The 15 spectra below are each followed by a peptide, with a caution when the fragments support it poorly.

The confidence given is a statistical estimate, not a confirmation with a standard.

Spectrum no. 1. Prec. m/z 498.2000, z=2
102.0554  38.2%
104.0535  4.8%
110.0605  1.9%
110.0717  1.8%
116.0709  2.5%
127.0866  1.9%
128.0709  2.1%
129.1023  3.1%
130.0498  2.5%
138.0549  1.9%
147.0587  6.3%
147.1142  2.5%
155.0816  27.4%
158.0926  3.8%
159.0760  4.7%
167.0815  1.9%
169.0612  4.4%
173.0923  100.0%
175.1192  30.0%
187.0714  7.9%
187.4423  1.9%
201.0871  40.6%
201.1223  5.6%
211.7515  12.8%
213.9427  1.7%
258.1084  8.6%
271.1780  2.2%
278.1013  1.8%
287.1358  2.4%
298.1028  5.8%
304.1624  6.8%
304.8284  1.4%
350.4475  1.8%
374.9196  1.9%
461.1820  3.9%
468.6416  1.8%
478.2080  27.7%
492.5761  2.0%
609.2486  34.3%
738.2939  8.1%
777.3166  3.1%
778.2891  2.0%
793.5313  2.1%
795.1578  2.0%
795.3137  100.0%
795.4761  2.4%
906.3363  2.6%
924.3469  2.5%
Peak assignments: y1 at 175.1192 | y2 at 304.1624 | y3 at 478.2080 | y4 at 609.2486 | y5 at 738.2939 | y6 at 795.3137 | y7 at 924.3469 | b2 at 201.0871 | b3 at 258.1084 | y1-17 at 158.0926 | y2-17 at 287.1358 | y3-17 at 461.1820 | y6-17 at 778.2891 | a2 at 173.0923 | internal EG-28 at 159.0760 | internal EG-18 at 169.0612 | internal EG at 187.0714 | imm. E at 102.0554 | imm. M at 104.0535
Sequence: AEGEMC[+71.0371]ER [90%]

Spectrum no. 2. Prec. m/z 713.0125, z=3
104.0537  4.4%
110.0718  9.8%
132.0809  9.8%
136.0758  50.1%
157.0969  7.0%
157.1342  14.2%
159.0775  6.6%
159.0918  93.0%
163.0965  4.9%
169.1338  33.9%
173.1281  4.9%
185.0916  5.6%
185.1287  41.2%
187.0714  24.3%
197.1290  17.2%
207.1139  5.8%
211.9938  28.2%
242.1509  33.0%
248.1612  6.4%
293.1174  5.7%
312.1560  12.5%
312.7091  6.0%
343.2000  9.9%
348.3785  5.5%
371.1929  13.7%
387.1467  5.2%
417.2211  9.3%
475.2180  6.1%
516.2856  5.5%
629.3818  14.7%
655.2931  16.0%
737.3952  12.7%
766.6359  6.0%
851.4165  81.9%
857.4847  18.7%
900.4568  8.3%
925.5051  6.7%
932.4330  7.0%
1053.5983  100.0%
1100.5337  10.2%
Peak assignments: y2 at 248.1612 | y5 at 655.2931 | y7 at 851.4165 | b8 at 737.3952 | b9 at 900.4568 | b11 at 1100.5337 | internal GTIA at 343.2000 | internal PVYD at 475.2180 | imm. H at 110.0718 | imm. Y at 136.0758 | imm. W at 159.0918
Sequence: LGHSGTIAYEAWPVYDETK [90%]
Elemental formula: C98H141N23O31 | Intensity explained: 40%

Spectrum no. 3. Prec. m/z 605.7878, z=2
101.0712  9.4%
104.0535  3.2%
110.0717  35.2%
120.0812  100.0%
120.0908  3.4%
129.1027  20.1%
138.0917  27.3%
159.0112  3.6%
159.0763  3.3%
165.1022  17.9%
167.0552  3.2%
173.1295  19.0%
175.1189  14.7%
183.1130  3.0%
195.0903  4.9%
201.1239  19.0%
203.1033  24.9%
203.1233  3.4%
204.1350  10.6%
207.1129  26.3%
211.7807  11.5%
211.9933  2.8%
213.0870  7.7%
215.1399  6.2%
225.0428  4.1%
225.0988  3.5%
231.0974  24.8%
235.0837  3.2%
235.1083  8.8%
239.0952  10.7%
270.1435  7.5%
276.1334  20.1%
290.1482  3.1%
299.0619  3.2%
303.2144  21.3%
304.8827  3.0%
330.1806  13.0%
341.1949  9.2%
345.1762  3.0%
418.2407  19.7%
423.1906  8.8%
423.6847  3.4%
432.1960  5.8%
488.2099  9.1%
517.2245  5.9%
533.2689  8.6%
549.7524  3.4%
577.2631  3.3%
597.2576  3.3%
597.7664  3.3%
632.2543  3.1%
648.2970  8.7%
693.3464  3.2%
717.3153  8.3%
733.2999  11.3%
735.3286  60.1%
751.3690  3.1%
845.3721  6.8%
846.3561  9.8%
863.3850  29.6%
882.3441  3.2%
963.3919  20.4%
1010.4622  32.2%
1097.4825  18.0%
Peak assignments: y2 at 303.2144 | y3 at 418.2407 | y4 at 533.2689 | y5 at 648.2970 | y6 at 735.3286 | y7 at 863.3850 | y7^2 at 432.1960 | y8 at 1010.4622 | y9 at 1097.4825 | b2 at 201.1239 | y1-18 at 129.1027 | y6-18 at 717.3153 | y7-18 at 845.3721 | y7-17 at 846.3561 | y7-18^2 at 423.1906 | y7-17^2 at 423.6847 | b2-18 at 183.1130 | b3-18 at 330.1806 | a2 at 173.1295 | internal SF-28 at 207.1129 | internal SF at 235.1083 | internal FQ at 276.1334 | imm. Q at 101.0712 | imm. F at 120.0812
Sequence: ISFQSDDDRK [99%]
Elemental formula: C50H79N15O20 | Intensity explained: 59%

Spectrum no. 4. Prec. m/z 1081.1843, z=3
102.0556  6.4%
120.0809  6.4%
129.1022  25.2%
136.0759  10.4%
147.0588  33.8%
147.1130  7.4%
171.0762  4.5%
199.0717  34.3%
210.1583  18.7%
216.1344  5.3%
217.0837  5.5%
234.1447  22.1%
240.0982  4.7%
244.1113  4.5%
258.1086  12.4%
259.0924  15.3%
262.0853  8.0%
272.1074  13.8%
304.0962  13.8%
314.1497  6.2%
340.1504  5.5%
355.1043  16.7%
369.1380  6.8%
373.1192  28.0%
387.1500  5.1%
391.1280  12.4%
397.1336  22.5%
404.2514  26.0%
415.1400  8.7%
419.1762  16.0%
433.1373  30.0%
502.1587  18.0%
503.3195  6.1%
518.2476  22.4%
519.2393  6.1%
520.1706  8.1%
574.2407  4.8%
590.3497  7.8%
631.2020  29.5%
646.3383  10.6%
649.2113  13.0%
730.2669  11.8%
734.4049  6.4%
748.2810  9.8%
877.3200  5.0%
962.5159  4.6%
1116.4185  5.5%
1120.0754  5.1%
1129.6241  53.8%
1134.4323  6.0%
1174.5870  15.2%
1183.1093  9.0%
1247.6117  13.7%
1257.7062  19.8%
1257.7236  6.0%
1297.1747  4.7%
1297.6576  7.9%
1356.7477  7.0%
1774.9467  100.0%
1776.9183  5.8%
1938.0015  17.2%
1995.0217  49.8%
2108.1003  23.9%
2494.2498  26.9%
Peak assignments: y1 at 147.1130 | y2 at 234.1447 | y4 at 404.2514 | y5 at 503.3195 | y6 at 590.3497 | y8 at 734.4049 | y12 at 1129.6241 | y13 at 1257.7236 | y17 at 1774.9467 | y18 at 1938.0015 | y19 at 1995.0217 | y20 at 2108.1003 | y22^2 at 1183.1093 | y23 at 2494.2498 | y23^2 at 1247.6117 | y24^2 at 1297.1747 | b2 at 217.0837 | b3 at 391.1280 | b4 at 520.1706 | b5 at 649.2113 | b6 at 748.2810 | b7 at 877.3200 | b9 at 1134.4323 | y1-18 at 129.1022 | y2-18 at 216.1344 | y22-17^2 at 1174.5870 | b2-18 at 199.0717 | b3-18 at 373.1192 | b4-18 at 502.1587 | b5-18 at 631.2020 | b6-18 at 730.2669 | b9-18 at 1116.4185 | a1 at 102.0556 | internal EQ-18 at 240.0982 | internal PC[+71.0371]-28 at 244.1113 | internal EQ at 258.1086 | internal EE at 259.0924 | internal SC[+71.0371] at 262.0853 | internal PC[+71.0371] at 272.1074 | internal C[+71.0371]E at 304.0962 | internal EQE-18 at 369.1380 | internal EQE at 387.1500 | internal PC[+71.0371]F at 419.1762 | internal C[+71.0371]EE at 433.1373 | internal PC[+71.0371]FVK at 646.3383 | imm. F at 120.0809 | imm. Y at 136.0759
Sequence: ESC[+71.0371]EEVEQELGYPC[+71.0371]FVKPANLGSSVGISK [90%]

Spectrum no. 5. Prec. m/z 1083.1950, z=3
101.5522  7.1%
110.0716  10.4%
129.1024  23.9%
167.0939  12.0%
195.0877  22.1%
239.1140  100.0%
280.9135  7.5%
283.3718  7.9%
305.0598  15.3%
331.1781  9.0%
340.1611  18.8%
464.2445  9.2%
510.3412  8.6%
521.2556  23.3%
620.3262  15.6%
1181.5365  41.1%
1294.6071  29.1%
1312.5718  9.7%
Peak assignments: y5 at 521.2556 | y6 at 620.3262 | y11 at 1181.5365 | y12 at 1294.6071 | b2 at 239.1140 | b3 at 340.1611 | b12 at 1312.5718 | y1-18 at 129.1024 | imm. H at 110.0716
Sequence: THTMENGGIELETGKELIISMDEVVGTTDK [60%]

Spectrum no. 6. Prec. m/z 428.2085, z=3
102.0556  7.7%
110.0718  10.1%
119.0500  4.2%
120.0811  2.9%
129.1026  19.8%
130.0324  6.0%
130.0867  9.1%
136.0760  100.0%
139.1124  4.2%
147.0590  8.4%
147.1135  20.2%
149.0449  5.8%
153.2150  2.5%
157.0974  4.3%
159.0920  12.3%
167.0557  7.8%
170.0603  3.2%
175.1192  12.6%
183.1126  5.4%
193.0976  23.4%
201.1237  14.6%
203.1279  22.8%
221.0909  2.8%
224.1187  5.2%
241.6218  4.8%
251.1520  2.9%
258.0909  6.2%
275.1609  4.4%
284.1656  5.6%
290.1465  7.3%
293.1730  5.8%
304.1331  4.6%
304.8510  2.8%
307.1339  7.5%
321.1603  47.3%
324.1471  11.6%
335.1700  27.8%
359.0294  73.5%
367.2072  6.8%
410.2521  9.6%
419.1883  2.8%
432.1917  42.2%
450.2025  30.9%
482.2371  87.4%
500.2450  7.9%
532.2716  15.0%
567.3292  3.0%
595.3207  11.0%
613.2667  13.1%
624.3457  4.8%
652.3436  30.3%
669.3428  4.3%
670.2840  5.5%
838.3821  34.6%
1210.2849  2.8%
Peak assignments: y1 at 147.1135 | y2 at 321.1603 | y3 at 450.2025 | y4 at 613.2667 | y4^2 at 307.1339 | y5 at 670.2840 | b4 at 500.2450 | y1-18 at 129.1026 | y1-17 at 130.0867 | y2-17 at 304.1331 | y3-18 at 432.1917 | b3-18 at 367.2072 | b4-18 at 482.2371 | b4-18^2 at 241.6218 | b5-18 at 595.3207 | b6-18 at 652.3436 | a1 at 102.0556 | a2 at 201.1237 | internal GY-28 at 193.0976 | internal GY at 221.0909 | imm. Y at 136.0760
Sequence: EVRDLGYEC[+71.0371]K [90%]

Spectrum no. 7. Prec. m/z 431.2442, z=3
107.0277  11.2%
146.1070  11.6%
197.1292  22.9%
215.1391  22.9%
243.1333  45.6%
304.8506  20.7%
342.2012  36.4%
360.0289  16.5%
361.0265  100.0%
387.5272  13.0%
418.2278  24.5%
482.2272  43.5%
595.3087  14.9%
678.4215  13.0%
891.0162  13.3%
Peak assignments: y4 at 482.2272 | y5 at 595.3087 | b2 at 243.1333 | b3 at 342.2012 | y4-64 at 418.2278 | a2 at 215.1391
Sequence: EIVLEILTSM[Oxidation]K [90%]
Elemental formula: C57H102N12O19S | Intensity explained: 46%

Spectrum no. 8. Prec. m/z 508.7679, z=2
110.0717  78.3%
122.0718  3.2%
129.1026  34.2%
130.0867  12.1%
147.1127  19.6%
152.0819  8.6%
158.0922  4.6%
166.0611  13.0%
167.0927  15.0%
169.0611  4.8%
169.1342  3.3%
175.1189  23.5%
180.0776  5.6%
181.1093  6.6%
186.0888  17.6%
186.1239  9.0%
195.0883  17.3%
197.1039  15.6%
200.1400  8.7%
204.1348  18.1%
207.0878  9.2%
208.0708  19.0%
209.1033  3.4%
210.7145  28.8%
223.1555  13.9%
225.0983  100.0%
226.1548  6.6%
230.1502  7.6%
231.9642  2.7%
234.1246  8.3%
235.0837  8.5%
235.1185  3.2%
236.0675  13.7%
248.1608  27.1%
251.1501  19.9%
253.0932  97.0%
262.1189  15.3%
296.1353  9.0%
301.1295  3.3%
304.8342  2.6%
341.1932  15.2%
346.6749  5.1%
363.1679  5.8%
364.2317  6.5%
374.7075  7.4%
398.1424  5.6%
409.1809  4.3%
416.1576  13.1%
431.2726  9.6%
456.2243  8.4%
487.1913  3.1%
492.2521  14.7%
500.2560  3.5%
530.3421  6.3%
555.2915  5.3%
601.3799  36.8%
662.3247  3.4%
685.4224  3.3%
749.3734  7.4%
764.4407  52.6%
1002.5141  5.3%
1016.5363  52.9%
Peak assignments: y1 at 175.1189 | y4 at 431.2726 | y5 at 530.3421 | y6 at 601.3799 | y7 at 764.4407 | b2 at 253.0932 | b3 at 416.1576 | b4 at 487.1913 | y1-17 at 158.0922 | b2-18 at 235.0837 | b3-18 at 398.1424 | a2 at 225.0983 | parent-17^2 at 500.2560 | internal GK at 186.1239 | internal HY at 301.1295 | imm. H at 110.0717
Sequence: DHYAVAGKR [99%]
Elemental formula: C44H69N15O13 | Intensity explained: 46%

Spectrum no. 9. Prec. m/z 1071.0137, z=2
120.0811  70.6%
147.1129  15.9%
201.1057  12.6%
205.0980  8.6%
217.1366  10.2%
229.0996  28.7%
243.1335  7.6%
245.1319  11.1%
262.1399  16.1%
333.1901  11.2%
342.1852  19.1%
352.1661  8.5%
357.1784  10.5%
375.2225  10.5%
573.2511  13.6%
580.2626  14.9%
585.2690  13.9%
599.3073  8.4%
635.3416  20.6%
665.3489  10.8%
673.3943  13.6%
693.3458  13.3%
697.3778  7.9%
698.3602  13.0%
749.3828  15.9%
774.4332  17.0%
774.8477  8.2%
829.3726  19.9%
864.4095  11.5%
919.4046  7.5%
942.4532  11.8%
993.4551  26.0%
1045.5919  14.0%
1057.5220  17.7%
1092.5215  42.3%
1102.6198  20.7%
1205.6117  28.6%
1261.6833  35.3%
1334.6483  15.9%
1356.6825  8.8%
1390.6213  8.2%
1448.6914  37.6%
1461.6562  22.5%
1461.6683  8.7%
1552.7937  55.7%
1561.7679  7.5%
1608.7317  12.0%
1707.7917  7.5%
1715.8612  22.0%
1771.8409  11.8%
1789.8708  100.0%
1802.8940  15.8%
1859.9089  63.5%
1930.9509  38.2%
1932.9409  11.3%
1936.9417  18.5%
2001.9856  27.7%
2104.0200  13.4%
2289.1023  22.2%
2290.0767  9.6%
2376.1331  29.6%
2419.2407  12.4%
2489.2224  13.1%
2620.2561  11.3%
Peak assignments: y1 at 147.1129 | y2 at 262.1399 | y3 at 375.2225 | y5 at 635.3416 | y6 at 749.3828 | y7 at 864.4095 | y8 at 993.4551 | y9 at 1092.5215 | y10 at 1205.6117 | y11 at 1334.6483 | y12 at 1448.6914 | y13 at 1561.7679 | y15 at 1789.8708 | y16 at 1936.9417 | b2 at 205.0980 | b3 at 352.1661 | b5 at 580.2626 | b6 at 693.3458 | b8-17 at 919.4046 | a6 at 665.3489 | internal PM-28 at 201.1057 | internal MI-28 at 217.1366 | internal PM at 229.0996 | internal EI at 243.1335 | internal MI at 245.1319 | internal PMI at 342.1852 | internal INE at 357.1784 | internal PMINE at 585.2690 | imm. F at 120.0811
Sequence: FGFPMINEIVEDNPYLDK [99%]
Elemental formula: C99H145N21O30S | Intensity explained: 49%

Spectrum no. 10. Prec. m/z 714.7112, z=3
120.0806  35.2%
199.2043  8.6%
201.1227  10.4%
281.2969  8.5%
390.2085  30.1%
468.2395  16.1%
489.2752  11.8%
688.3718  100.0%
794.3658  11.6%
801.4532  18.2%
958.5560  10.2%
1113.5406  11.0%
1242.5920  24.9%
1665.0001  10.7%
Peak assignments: y4 at 390.2085 | y5 at 489.2752 | y8 at 688.3718 | y9 at 801.4532 | b10 at 1113.5406 | b11 at 1242.5920 | internal PLQE at 468.2395 | imm. F at 120.0806
Sequence: EGFQPLQELAEVLGAAVGASR [90%]
Elemental formula: C94H152N26O31 | Intensity explained: 80%

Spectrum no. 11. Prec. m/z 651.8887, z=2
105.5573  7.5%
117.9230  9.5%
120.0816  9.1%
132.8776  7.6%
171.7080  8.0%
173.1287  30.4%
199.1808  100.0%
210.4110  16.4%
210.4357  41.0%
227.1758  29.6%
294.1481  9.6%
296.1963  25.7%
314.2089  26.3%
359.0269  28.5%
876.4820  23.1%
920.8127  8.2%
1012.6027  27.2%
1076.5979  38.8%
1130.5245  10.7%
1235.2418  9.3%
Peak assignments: y2 at 294.1481 | y7 at 876.4820 | y9 at 1076.5979 | b2 at 227.1758 | b3 at 314.2089 | y9-64 at 1012.6027 | b3-18 at 296.1963 | a2 at 199.1808
Sequence: IISILDQLLM[Oxidation]K [90%]
Elemental formula: C59H107N13O17S | Intensity explained: 60%

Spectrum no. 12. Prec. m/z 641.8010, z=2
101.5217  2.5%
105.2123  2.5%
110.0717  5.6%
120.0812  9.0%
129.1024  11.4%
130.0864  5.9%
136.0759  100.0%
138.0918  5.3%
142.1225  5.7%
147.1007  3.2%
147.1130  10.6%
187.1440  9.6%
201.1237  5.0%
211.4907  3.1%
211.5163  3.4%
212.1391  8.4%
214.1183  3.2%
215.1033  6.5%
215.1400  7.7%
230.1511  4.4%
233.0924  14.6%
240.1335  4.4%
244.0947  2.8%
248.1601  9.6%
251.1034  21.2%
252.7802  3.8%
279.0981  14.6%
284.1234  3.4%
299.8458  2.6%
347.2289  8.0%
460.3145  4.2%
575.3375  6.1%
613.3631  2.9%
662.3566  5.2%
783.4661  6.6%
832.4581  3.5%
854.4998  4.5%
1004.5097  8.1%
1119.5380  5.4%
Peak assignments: y1 at 147.1130 | y2 at 248.1601 | y3 at 347.2289 | y4 at 460.3145 | y5 at 575.3375 | y7 at 832.4581 | y9 at 1004.5097 | y10 at 1119.5380 | b2 at 279.0981 | y1-18 at 129.1024 | y1-17 at 130.0864 | y2-18 at 230.1511 | a2 at 251.1034 | internal VT at 201.1237 | internal GDA at 244.0947 | imm. Y at 136.0759
Sequence: YDGDAWDIVTK [99%]
Elemental formula: C58H83N13O20 | Intensity explained: 64%

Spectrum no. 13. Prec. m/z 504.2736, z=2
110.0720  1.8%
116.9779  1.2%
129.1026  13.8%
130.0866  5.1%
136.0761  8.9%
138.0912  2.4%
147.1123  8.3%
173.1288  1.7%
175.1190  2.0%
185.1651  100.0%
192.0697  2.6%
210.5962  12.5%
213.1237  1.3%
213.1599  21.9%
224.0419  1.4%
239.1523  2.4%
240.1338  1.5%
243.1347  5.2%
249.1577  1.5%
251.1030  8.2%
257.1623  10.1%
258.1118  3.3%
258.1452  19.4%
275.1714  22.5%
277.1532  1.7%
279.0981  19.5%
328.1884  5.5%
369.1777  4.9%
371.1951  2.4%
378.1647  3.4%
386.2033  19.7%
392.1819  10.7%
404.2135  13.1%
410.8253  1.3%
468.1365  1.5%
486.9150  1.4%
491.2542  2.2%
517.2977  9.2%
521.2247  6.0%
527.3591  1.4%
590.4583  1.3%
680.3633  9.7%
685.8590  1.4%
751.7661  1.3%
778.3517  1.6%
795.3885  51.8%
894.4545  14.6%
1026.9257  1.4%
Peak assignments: y1 at 147.1123 | y2 at 275.1714 | y3 at 404.2135 | y4 at 517.2977 | y5 at 680.3633 | y6 at 795.3885 | y7 at 894.4545 | b2 at 213.1599 | b3 at 328.1884 | b4 at 491.2542 | y1-18 at 129.1026 | y1-17 at 130.0866 | y2-18 at 257.1623 | y2-17 at 258.1452 | y3-18 at 386.2033 | y6-17 at 778.3517 | a2 at 185.1651 | internal IE at 243.1347 | internal YI-28 at 249.1577 | internal DY-28 at 251.1030 | internal YI at 277.1532 | internal DY at 279.0981 | internal IEQ at 371.1951 | internal VDY at 378.1647 | internal DYI at 392.1819 | internal DYIE at 521.2247 | imm. Y at 136.0761
Sequence: IVDYIEQK [99%]
Elemental formula: C46H74N10O15 | Intensity explained: 89%

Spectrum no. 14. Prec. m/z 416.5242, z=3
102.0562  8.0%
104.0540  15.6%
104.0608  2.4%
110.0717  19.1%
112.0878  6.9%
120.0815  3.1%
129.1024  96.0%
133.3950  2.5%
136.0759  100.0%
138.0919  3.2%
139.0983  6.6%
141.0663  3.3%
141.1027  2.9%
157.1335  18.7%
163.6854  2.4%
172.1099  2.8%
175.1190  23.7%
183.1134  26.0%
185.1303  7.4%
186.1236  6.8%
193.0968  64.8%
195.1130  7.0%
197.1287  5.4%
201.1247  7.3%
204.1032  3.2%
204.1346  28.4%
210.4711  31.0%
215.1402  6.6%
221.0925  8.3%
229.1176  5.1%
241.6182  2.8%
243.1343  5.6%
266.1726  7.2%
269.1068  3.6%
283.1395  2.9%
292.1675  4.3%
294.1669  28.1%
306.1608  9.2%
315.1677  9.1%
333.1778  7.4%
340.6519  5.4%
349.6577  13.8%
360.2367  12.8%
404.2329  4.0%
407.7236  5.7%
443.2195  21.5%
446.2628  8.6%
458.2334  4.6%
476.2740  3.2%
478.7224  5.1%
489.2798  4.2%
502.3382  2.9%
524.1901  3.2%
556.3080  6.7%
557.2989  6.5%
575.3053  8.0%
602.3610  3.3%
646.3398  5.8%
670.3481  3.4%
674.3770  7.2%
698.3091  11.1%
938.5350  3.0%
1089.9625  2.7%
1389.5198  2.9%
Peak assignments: y1 at 175.1190 | y2 at 306.1608 | y3 at 443.2195 | y4 at 556.3080 | y5 at 670.3481 | y8^2 at 478.7224 | b2 at 221.0925 | a2 at 193.0968 | imm. M at 104.0540 | imm. H at 110.0717 | imm. R-17 at 112.0878 | imm. Y at 136.0759
Sequence: GYAGDNNLHMR [99%]
Elemental formula: C51H78N18O17S | Intensity explained: 37%

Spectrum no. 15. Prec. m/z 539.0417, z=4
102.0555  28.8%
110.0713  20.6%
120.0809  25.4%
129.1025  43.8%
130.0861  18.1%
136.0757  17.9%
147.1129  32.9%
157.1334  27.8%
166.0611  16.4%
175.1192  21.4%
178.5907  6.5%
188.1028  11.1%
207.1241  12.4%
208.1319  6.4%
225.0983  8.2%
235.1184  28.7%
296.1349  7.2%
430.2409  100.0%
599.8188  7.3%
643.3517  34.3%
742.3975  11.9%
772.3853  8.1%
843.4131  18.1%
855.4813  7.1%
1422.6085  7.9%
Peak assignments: y1 at 175.1192 | y4 at 430.2409 | y7 at 643.3517 | b2 at 225.0983 | b3 at 296.1349 | b7 at 742.3975 | b8 at 855.4813 | internal PH-28 at 207.1241 | internal PH at 235.1184 | imm. E at 102.0555 | imm. H at 110.0713
Sequence: SHAPHLVIIGGDLAEGGVPSAR [90%]
Elemental formula: C94H153N29O29 | Intensity explained: 53%

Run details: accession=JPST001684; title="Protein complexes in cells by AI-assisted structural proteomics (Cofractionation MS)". Source species: Bacillus subtilis subsp. subtilis str. 168. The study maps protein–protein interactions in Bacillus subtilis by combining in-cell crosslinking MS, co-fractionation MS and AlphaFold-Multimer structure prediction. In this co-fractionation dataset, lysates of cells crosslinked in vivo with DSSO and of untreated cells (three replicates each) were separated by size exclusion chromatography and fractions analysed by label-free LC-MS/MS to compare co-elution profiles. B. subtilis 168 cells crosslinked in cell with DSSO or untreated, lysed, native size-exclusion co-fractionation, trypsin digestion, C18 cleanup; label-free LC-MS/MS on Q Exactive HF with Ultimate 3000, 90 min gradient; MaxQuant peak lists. Proteins were proteolysed with trypsin.